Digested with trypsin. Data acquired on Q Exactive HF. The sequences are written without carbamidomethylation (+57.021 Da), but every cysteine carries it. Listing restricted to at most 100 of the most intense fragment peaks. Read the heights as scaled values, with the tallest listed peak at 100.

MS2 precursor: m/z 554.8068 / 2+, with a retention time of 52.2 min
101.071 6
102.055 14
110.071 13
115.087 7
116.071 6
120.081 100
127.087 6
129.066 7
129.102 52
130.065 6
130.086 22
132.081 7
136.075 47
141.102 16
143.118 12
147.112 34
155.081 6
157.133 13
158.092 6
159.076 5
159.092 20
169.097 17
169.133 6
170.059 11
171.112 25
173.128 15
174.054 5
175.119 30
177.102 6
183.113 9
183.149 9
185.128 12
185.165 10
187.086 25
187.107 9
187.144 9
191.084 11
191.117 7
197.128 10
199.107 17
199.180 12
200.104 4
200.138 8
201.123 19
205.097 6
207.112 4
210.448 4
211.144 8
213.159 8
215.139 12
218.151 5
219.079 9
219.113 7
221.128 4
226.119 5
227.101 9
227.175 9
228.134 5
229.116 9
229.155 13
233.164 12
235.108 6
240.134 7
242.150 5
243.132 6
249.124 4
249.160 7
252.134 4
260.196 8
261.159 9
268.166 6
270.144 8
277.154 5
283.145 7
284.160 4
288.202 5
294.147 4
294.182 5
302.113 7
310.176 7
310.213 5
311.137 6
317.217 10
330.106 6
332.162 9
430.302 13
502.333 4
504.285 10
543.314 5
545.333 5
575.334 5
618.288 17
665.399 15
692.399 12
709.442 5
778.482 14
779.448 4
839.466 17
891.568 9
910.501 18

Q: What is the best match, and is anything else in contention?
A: TPAFFDLGLK
Reliability: 0.99

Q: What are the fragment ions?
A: {"147.11": "y1", "260.20": "y2", "317.22": "y3", "430.30": "y4", "545.33": "y5", "692.40": "y6", "839.47": "y7", "910.50": "y8", "504.29": "y9^2", "199.11": "b2", "270.14": "b3", "129.10": "y1-18", "130.09": "y1-17", "252.13": "b3-18", "171.11": "a2", "242.15": "a3", "120.08": "Imm-F"}

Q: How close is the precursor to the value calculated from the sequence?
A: Theoretical m/z = 554.8055, thus error = +2.3 ppm.

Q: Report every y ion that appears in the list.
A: y1, y2, y3, y4, y5, y6, y7, y8 and y9.

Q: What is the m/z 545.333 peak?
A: The m/z 545.333 peak is y5, meaning the last 5 residues (DLGLK), charge 1+.

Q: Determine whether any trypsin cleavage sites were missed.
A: There are none.